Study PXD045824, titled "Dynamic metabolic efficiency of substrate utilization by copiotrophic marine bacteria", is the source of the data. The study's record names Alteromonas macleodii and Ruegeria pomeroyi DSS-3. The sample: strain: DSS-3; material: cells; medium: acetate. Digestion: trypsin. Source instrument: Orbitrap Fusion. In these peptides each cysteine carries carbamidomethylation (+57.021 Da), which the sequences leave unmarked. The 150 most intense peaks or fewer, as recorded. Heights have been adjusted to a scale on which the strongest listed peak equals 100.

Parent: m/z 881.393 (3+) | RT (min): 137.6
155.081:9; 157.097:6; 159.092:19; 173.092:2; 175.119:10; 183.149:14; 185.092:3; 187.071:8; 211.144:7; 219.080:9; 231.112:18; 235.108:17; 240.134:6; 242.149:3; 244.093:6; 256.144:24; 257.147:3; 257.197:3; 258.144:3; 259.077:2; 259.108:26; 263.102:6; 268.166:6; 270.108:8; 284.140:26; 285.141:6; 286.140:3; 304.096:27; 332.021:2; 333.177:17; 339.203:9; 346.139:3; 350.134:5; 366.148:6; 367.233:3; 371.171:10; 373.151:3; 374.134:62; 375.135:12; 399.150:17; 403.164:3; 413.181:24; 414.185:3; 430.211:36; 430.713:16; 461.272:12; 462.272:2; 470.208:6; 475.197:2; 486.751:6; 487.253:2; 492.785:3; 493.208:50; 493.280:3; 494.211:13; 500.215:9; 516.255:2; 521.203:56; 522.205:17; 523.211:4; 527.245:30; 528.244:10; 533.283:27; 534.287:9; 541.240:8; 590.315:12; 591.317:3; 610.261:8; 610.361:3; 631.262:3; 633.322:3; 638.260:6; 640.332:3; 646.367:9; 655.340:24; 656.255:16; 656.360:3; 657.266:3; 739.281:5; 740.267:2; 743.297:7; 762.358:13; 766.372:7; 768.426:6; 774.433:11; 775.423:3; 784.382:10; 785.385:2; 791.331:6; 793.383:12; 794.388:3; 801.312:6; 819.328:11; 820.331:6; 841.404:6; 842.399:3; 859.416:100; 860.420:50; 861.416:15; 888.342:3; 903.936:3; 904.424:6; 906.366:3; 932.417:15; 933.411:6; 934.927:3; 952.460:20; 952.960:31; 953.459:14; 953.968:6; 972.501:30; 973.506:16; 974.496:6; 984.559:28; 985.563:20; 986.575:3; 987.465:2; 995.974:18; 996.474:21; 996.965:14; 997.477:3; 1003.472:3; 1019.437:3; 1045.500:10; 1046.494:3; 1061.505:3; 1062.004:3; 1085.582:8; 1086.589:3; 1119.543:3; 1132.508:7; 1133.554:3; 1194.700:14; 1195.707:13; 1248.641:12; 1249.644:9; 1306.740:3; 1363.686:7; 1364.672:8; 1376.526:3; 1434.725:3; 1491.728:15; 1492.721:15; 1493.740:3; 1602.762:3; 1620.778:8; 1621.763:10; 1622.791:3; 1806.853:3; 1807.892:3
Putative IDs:
1) (pyro)-QFDFMSPWEGADYILPGDEKKEG: 99%
Elemental formula: C121H168N26O39S
Intensity explained: 71%
Bonds covered: 18 of 22
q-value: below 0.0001
Protein: NADH-quinone oxidoreductase subunit C (nuoC, Q5LPR5)
Observed mass: 2641.157 Da
Order not fixed by the main ion series: Q1-F2, G17-D18, K21-G23
Explained peaks: 333.177 [y3] | 461.272 [y4] | 590.315 [y5] | 762.358 [y7] | 859.416 [y8] | 430.211 [y8++] | 972.501 [y9] | 486.751 [y9++] | 1085.582 [y10] | 1248.641 [y11] | 1363.686 [y12] | 1434.725 [y13] | 1491.728 [y14] | 1620.778 [y15] | 1806.853 [y16] | 903.936 [y16++] | 952.460 [y17++] | 995.974 [y18++] | 1061.505 [y19++] | 259.108 [b2] | 374.134 [b3] | 521.203 [b4] | 739.281 [b6] | 187.071 [y2-H2O] | 841.404 [y8-H2O] | 1602.762 [y15-H2O] | 987.465 [y18-NH3++] | 1376.526 [b12-H2O] | 231.112 [a2] | 346.139 [a3] | 493.208 [a4] | 155.081 [int. PG] | 157.097 [int. SP-CO] | 183.149 [int. LP-CO] | 185.092 [int. SP] | 211.144 [int. LP] | 219.080 [int. MS] | 235.108 [int. FD-CO] | 240.134 [int. EK-H2O] | 244.093 [int. GAD] | 256.144 [int. PW-CO] | 257.197 [int. KK] | 258.144 [int. EK] | 263.102 [int. FD] | 268.166 [int. LPG] | 270.108 [int. PGD] | 284.140 [int. PW] | 350.134 [int. ADY] | 366.148 [int. FMS] | 371.171 [int. SPW] | 373.151 [int. WEG] | 399.150 [int. PGDE] | 413.181 [int. PWE] | 500.215 [int. SPWE] | 527.245 [int. PGDEK] | 541.240 [int. PWEGA] | 655.340 [int. PGDEKK] | 159.092 [imm. W] | 257.147 [int. PW-CO iso1] | 285.141 [int. PW iso1] | 375.135 [b3 iso1] | 414.185 [int. PWE iso1] | 430.713 [y8++ iso1] | 462.272 [y4 iso1] | 487.253 [y9++ iso1] | 494.211 [a4 iso1] | 522.205 [b4 iso1] | 523.211 [b4 iso2] | 528.244 [int. PGDEK iso1] | 591.317 [y5 iso1] | 860.420 [y8 iso1] | 861.416 [y8 iso2] | 952.960 [y17++ iso1] | 953.459 [y17++ iso2] | 953.968 [y17++ iso3] | 973.506 [y9 iso1] | 996.474 [y18++ iso1] | 1062.004 [y19++ iso1] | 1086.589 [y10 iso1] | 1249.644 [y11 iso1] | 1492.721 [y14 iso1]